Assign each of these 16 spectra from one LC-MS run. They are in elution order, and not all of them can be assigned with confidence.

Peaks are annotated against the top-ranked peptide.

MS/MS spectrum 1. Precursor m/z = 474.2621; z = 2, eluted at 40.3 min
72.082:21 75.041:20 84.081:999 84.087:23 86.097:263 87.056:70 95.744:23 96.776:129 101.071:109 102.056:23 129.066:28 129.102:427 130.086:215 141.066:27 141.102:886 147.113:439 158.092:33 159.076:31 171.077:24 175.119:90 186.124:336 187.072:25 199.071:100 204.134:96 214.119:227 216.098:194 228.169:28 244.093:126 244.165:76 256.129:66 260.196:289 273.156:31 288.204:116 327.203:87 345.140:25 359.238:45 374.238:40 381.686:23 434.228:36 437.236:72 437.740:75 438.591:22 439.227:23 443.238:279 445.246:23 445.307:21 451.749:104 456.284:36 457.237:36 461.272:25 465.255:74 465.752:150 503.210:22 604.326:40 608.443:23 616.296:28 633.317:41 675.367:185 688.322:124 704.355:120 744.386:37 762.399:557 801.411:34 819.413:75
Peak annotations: y1 +K (147.113); y2 +I (260.196); y3 +N (374.238); y5 +TE (604.326); y6 +A (675.367); y7 +S (762.399); b1 +[+57.0215]-K (186.124); b2 +S (273.156); b6 (688.322); b7 +I (801.411); y1-H2O (129.102); y1-NH3 (130.086); y7-H2O (744.386); b2-NH3 (256.129); b4-H2O²⁺ (214.119); parent-H2O²⁺ (465.255); parent-NH3²⁺ (465.752); int. TEN (345.140); immonium K-NH3 (84.081); immonium L/I (86.097); immonium N (87.056); immonium E (102.056)
Top candidate: [+57.0215]-KSATENIK
Conf.: 45%
Also possible: K[+57.0215]SATENIK - 35%; [+57.0215]-KSATENLK - 10%
Precursor neutral mass: 946.510 Da

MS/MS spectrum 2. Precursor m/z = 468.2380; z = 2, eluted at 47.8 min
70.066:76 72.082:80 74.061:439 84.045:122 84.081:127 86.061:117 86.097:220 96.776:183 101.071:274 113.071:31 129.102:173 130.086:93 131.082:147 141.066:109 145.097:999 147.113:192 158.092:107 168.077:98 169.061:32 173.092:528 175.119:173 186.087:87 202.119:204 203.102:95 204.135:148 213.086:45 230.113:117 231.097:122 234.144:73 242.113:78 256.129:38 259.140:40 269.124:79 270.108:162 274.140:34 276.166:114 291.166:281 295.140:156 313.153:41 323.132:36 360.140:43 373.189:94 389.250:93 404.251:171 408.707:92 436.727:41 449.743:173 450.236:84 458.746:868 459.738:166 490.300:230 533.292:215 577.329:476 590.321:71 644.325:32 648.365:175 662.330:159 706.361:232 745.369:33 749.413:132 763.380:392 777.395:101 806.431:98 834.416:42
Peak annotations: y1 +K (147.113); y2 +S (234.144); y4 +E[+57.0215]L (533.292); y5 +E (662.330); y6 +T (763.380); y7 +A (834.416); b2 +TA (173.092); b3 +T (274.140); y1-H2O (129.102); y1-NH3 (130.086); y5-H2O (644.325); y6-H2O (745.369); y6-H2O²⁺ (373.189); y7-H2O²⁺ (408.707); b3-H2O (256.129); a1 (74.061); a2 (145.097); immonium E-H2O (84.045); immonium K-NH3 (84.081); immonium L/I (86.097)
Top candidate: TATEE[+57.0215]LSK
Conf.: 25%
Precursor neutral mass: 934.461 Da

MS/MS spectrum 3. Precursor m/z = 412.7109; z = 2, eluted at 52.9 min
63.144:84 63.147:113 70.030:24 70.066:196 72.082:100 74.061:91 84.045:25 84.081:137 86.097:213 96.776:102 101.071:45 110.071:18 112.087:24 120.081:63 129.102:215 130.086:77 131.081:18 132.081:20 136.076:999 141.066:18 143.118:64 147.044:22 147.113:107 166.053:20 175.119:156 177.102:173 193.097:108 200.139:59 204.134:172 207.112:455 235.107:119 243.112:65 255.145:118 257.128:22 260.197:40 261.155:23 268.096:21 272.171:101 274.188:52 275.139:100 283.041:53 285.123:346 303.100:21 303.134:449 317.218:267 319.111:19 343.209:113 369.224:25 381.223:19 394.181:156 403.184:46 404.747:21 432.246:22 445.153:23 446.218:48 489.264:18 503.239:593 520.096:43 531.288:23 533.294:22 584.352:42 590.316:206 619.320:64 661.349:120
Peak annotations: y1 +K (147.113); y2 +I (260.197); y3 +D[+57.0215] (432.246); y4 +T (533.294); y5 +G (590.316); y6 +A (661.349); b2 +YA (235.107); y1-H2O (129.102); y1-NH3 (130.086); a2 (207.112); immonium T (74.061); immonium K-NH3 (84.081); immonium L/I (86.097); immonium Y (136.076)
Top candidate: YAGTD[+57.0215]IK
Conf.: 65%
Precursor neutral mass: 823.407 Da

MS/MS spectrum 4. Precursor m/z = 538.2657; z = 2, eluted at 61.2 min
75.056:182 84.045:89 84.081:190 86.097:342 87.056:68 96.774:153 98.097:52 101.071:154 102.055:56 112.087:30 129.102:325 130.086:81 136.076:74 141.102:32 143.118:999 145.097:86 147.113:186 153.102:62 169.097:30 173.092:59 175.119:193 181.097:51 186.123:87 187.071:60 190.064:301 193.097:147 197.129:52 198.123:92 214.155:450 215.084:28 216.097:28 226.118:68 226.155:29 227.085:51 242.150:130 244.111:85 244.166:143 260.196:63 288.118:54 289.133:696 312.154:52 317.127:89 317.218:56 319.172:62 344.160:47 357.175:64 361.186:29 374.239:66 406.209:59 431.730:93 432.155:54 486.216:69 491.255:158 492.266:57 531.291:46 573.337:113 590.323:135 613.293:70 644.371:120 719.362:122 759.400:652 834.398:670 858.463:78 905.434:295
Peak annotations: y1 +K (147.113); y2 +I (260.196); y3 +N (374.239); y5 +AQ (573.337); y6 +A (644.371); y7 +D (759.400); y8 +V (858.463); b2 +[+57.0215]-C[+57.0215]V (317.127); b3 +D (432.155); y1-H2O (129.102); y1-NH3 (130.086); a1 (190.064); a2 (289.133); int. VDAA (357.175); immonium Q-NH3 (84.045); immonium K-NH3 (84.081); immonium L/I (86.097); immonium N (87.056); immonium Q (101.071)
Top candidate: [+57.0215]-C[+57.0215]VDAAQNIK
Conf.: 90%
Monoisotopic mass: 1074.5128 Da
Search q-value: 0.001
Precursor neutral mass: 1074.517 Da

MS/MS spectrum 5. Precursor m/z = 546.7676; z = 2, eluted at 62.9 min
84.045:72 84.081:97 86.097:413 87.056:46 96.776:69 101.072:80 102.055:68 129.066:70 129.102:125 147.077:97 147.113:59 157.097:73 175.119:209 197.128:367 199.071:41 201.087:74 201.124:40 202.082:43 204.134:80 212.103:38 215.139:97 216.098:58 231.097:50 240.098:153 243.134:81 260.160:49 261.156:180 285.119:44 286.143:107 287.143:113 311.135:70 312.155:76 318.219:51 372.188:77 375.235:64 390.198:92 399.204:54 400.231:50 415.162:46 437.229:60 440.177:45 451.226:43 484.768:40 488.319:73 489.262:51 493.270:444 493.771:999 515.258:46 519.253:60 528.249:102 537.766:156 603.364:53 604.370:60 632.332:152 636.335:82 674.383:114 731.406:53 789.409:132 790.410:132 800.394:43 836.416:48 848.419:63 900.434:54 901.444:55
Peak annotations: y1 +K (147.113); y2 +G (204.134); y3 +E[+57.0215] (390.198); y4 +V (489.262); y5 +F (636.335); y7 +AE (836.416); y1-H2O (129.102); y3-H2O (372.188); b2-NH3 (240.098); b3-NH3 (311.135); b4-NH3 (440.177); a1 (101.072); parent-H2O²⁺ (537.766); immonium E-H2O (84.045); immonium K-NH3 (84.081); immonium E (102.055)
Top candidate: QQAEFVE[+57.0215]GK
Conf.: 35%
Precursor neutral mass: 1091.521 Da

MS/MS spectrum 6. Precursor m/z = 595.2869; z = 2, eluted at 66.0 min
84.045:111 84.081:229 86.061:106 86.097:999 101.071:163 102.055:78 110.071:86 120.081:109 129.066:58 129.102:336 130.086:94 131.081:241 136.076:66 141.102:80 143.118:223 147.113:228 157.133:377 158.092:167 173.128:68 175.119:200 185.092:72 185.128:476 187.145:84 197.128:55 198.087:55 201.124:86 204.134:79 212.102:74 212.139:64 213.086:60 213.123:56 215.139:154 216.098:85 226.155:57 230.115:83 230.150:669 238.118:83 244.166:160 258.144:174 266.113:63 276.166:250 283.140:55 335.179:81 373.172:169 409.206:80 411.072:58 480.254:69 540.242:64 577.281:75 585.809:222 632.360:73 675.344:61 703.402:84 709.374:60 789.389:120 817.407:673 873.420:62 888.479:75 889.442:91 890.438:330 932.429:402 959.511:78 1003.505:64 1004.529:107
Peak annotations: no ion series assigned
Top candidate: no confident match
Precursor neutral mass: 1188.559 Da

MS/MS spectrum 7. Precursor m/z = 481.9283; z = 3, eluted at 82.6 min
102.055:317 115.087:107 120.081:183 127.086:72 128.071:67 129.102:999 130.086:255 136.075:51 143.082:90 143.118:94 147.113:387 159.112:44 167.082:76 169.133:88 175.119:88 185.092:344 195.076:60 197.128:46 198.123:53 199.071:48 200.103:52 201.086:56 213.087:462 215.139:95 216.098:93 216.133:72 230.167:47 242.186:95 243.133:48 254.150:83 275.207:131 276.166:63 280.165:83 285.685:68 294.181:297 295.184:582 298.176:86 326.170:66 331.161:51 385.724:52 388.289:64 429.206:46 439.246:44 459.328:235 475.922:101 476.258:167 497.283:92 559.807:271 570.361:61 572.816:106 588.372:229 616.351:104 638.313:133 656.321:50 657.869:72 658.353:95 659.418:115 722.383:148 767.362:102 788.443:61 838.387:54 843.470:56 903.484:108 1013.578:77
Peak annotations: y1 +K (147.113); y2 +K (275.207); y3 +L (388.289); y4 +A (459.328); y4²⁺ (230.167); y5 +E (588.372); y6 +A (659.418); y7 +E (788.443); y8 +D (903.484); y10²⁺ +SK (559.807); y11²⁺ +I (616.351); b2 +[+26.0157]-EG (213.087); b3 +I (326.170); b6 +SKD (656.321); y1-H2O (129.102); y1-NH3 (130.086); y5-H2O (570.361); y5-H2O²⁺ (285.685); y7-H2O²⁺ (385.724); y9-H2O (1013.578); b2-H2O (195.076); b6-H2O (638.313); b7-H2O (767.362); b8-H2O (838.387); a1 (128.071); a2 (185.092); a3 (298.176); parent-H2O³⁺ (475.922); parent-NH3³⁺ (476.258); parent²⁺ (722.383); int. SK-H2O (198.123); int. EA (201.086); int. SK (216.133); int. LK (242.186); int. SKD (331.161); immonium E (102.055)
Top candidate: [+26.0157]-EGISKDEAEALKK
Conf.: 85%
Monoisotopic mass: 1442.7617 Da
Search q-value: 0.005
Precursor neutral mass: 1442.763 Da

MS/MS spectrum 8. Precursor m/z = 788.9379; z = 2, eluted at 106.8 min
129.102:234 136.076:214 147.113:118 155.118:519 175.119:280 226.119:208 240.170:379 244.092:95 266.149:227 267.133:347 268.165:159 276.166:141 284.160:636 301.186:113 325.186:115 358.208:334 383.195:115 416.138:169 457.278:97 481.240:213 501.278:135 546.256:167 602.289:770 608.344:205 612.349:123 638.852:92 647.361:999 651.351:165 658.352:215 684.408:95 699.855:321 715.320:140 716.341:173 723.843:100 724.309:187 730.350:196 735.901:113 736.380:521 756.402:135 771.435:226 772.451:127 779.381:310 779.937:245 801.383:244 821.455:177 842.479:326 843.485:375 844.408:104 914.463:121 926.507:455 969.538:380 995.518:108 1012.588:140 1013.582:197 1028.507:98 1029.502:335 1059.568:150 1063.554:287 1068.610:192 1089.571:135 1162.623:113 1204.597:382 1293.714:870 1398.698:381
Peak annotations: y1 +K (147.113); y3 +PG (301.186); y4 +G (358.208); y5 +V (457.278); y7 +VQ (684.408); y10 +GEV (969.538); y11 +V (1068.610); y13 +PQ (1293.714); y13²⁺ (647.361); b2 +[+26.0157]-EK (284.160); b5 +PQV (608.344); b12²⁺ (638.852); y1-H2O (129.102); b2-H2O (266.149); b2-NH3 (267.133); parent-H2O²⁺ (779.937); int. PQV (325.186)
Top candidate: [+26.0157]-EKPQVGEVVQVGPGK
Conf.: 60%
Precursor neutral mass: 1575.861 Da

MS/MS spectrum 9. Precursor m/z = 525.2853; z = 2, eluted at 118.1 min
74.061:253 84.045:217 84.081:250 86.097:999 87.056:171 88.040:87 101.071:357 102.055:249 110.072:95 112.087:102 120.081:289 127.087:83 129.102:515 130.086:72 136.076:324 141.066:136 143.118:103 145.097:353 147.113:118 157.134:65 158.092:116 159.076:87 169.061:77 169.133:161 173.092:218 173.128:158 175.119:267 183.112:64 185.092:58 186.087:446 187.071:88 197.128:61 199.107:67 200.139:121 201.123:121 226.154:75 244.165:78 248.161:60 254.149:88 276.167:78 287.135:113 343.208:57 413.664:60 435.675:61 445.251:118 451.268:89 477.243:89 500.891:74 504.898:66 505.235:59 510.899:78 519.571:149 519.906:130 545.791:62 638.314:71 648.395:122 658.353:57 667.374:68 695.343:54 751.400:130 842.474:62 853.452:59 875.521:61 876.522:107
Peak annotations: y1 +K (147.113); y5 (638.314); y6 +L (751.400); b2 +[+57.0215]-AG (186.087); y1-H2O (129.102); y1-NH3 (130.086); a1 (101.071); a2 (158.092); immonium T (74.061); immonium E-H2O (84.045); immonium K-NH3 (84.081); immonium L/I (86.097); immonium N (87.056); immonium E (102.055); immonium F (120.081)
Top candidate: [+57.0215]-AGILETNFK
Conf.: 65%
Precursor neutral mass: 1048.556 Da

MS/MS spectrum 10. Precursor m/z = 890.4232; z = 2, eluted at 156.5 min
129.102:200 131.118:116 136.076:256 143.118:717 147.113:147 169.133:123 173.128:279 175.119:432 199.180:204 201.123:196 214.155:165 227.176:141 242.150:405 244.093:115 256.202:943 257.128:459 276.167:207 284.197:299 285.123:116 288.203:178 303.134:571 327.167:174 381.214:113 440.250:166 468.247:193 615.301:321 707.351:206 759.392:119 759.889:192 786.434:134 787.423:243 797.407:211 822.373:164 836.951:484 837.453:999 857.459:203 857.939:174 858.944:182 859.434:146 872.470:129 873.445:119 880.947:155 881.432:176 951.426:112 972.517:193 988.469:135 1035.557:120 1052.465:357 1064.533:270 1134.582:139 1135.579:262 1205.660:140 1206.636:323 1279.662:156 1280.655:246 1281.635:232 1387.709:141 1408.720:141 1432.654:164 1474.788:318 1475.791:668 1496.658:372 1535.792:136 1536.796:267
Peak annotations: y1 +R (175.119); y6 (707.351); y7 +D (822.373); y8 +E (951.426); y9 +T (1052.465); y13 (1496.658); b2 +[+57.0215]-LL (284.197); b5 +TDD (615.301); y9-CH4SO (988.469); y13-CH4SO (1432.654); a1 (143.118); a2 (256.202); parent-H2O²⁺ (881.432)
Top candidate: [+57.0215]-LLTDDITEDALNSM[+15.9949]R
Conf.: 65%
Precursor neutral mass: 1778.832 Da

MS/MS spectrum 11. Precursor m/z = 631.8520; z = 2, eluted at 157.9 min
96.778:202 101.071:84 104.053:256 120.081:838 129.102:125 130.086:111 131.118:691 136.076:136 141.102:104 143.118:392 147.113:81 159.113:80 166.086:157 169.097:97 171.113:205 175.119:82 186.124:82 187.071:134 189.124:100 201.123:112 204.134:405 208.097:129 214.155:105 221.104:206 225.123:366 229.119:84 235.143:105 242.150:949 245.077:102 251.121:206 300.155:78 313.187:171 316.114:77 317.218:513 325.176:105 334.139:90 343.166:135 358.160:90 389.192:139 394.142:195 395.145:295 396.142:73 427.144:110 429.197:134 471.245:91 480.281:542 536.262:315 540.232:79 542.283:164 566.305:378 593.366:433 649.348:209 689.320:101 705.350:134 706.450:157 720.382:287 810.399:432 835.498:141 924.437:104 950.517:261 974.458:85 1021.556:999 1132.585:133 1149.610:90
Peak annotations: no ion series assigned
Top candidate: unassigned
Precursor neutral mass: 1261.689 Da

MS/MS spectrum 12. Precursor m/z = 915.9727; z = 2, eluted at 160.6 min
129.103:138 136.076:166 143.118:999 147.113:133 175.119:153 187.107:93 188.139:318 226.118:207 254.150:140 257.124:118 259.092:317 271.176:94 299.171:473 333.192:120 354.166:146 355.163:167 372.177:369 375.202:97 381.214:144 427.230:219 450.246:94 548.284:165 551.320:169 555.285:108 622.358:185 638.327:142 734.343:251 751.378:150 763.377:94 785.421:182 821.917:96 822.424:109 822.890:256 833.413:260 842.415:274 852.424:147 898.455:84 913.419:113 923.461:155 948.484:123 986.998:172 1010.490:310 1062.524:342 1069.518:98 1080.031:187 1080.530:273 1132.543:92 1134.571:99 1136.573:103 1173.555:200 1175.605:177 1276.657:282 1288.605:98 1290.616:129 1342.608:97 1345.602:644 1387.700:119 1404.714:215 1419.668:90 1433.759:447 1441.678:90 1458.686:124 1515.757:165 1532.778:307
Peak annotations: y1 +K (147.113); y3 +YA (381.214); y5 +GL (551.320); y6 +A (622.358); y7 +Y (785.421); y8 +Y (948.484); y9 +N (1062.524); y10 +I (1175.605); y11 +T (1276.657); y12 +Q (1404.714); y13 +Q (1532.778); b2 +[+57.0215]-IQ (299.171); b3 +Q (427.230); b4 +Q (555.285); y1-H2O (129.103); y12-NH3 (1387.700); y13-NH3 (1515.757); y14-H2O²⁺ (821.917); b5-H2O (638.327); a1 (143.118); a2 (271.176); immonium Y (136.076); y14-H2O²⁺ isotope (822.424)
Top candidate: [+57.0215]-IQQQTINYYAGLYAK
Conf.: 65%
Precursor neutral mass: 1829.931 Da

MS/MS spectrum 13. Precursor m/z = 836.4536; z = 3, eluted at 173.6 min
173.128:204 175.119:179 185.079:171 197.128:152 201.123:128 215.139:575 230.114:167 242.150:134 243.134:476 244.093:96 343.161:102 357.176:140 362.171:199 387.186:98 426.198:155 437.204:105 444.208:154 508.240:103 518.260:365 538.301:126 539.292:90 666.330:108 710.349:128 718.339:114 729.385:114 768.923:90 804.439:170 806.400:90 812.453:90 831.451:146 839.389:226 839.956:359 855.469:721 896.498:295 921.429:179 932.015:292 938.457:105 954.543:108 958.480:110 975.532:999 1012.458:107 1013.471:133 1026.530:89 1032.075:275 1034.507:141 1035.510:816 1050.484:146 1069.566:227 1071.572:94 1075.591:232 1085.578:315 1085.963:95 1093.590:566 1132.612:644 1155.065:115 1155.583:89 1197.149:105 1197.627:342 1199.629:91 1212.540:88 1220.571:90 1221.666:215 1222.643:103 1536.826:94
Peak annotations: y10 (1093.590); y14 (1536.826); y14²⁺ (768.923); y15²⁺ +A (804.439); y16²⁺ +A (839.956); y17²⁺ +I (896.498); y18²⁺ +A (932.015); y19²⁺ +S (975.532); y20²⁺ +L (1032.075); y21²⁺ +S (1075.591); y22²⁺ +N (1132.612); b2 +LE (243.134); b3 +N (357.176); b4 +S (444.208); y10-H2O²⁺ (538.301); y16-NH3²⁺ (831.451); b4-H2O (426.198); a2 (215.139); int. SL-CO (173.128); int. SL (201.123); int. AAS (230.114); int. EN (244.093); int. ASEV (387.186)
Top candidate: LENSLSAIAASEVKPTNTFTATLK at M+1
Conf.: 99%
Monoisotopic mass: 2505.3326 Da
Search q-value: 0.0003
Precursor neutral mass: 2506.339 Da (M+1 peak)

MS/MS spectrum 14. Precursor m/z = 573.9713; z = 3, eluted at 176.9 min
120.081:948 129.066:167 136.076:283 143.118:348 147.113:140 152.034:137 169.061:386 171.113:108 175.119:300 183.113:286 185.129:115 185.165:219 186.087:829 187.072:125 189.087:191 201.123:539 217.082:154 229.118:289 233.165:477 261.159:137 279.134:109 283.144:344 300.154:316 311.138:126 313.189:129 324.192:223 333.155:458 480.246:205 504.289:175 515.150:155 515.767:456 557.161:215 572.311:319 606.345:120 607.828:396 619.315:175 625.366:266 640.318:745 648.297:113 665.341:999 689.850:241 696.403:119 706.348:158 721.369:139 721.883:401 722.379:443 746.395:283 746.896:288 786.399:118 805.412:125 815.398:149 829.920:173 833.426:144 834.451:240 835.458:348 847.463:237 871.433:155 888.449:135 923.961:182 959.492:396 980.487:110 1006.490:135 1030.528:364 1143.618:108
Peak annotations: y1 +K (147.113); y6 (625.366); y6²⁺ (313.189); y7 +A (696.403); y9 +FD[+21.9819] (980.487); y12²⁺ +GIE (640.318); y13²⁺ +V (689.850); y14²⁺ +L (746.395); b2 +EV (229.118); y8-H2O (815.398); b3-H2O (324.192); b9-H2O (1006.490); a2 (201.123); int. GIE (300.154); immonium F (120.081); y14²⁺ isotope (746.896)
Top candidate: EVLVGIEFDAPQGPVK + a sodium ion in place of a proton (+21.982 Da) (site open)
Conf.: 90%
Precursor neutral mass: 1718.892 Da

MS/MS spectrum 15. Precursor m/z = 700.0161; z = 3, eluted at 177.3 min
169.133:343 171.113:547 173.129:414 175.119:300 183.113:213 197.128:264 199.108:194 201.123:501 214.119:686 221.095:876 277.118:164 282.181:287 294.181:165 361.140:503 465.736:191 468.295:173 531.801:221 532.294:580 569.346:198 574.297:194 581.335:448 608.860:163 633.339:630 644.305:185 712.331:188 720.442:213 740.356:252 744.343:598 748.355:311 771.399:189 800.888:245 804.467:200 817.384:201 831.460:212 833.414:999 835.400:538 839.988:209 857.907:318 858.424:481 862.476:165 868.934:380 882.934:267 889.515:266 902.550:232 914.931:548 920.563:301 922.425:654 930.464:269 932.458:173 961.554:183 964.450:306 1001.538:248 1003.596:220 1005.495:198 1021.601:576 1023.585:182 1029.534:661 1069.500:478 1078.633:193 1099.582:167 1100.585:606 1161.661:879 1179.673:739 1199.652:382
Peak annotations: y1 +R (175.119); y4 +PM[+15.9949]I (532.294); y5 +T (633.339); y6 +D (748.355); y7 +S (835.400); y8 +S (922.425); y9 +F (1069.500); y13²⁺ (744.343); y14²⁺ +L (800.888); y15²⁺ +N (857.907); y16²⁺ +N (914.931); y17²⁺ +V (964.450); b2 +GI (171.113); b8 (833.414); b9 +P (930.464); b10 +V (1029.534); y4-CH4SO (468.295); y7-CH4SO (771.399); y7-H2O (817.384); y9-CH4SO (1005.495); y16-CH4SO²⁺ (882.934); y17-CH4SO²⁺ (932.458); a10 (1001.538)
Top candidate: GIVNNLAEPVFSSDTPM[+15.9949]IR and a sodium ion in place of a proton (+21.982 Da), position not fixed by the fragments
Conf.: 85%
Precursor neutral mass: 2097.026 Da

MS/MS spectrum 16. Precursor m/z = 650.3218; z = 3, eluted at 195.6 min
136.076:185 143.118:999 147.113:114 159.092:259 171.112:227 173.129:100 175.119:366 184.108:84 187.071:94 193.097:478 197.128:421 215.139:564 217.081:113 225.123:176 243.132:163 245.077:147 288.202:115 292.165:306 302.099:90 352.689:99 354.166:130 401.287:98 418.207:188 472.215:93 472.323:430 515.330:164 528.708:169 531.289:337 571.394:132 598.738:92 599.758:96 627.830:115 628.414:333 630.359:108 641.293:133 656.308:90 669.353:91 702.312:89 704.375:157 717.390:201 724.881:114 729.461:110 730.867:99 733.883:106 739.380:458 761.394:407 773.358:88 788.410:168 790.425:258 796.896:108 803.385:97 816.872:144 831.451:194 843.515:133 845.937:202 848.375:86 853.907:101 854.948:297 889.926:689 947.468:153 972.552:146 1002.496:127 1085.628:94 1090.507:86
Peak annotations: y1 +K (147.113); y6 (704.375); y6²⁺ (352.689); y7 +G (761.394); y8 +W (947.468); y14²⁺ (796.896); y16²⁺ +GE (889.926); b2 +GI (171.112); b8 (803.385); b10 +QA (1002.496); a2 (143.118); immonium W (159.092)
Top candidate: GIGEDPVLQAWGPFNQAK, carrying a sodium ion in place of a proton (+21.982 Da) at an undetermined site
Conf.: 40%
Precursor neutral mass: 1947.944 Da

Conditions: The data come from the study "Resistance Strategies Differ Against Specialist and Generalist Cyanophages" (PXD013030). Conditions of this sample: organism: Synechococcus; treatment: cyanophage infection. For digestion, trypsin was used. MS2 spectra: HCD, acquired on Q Exactive.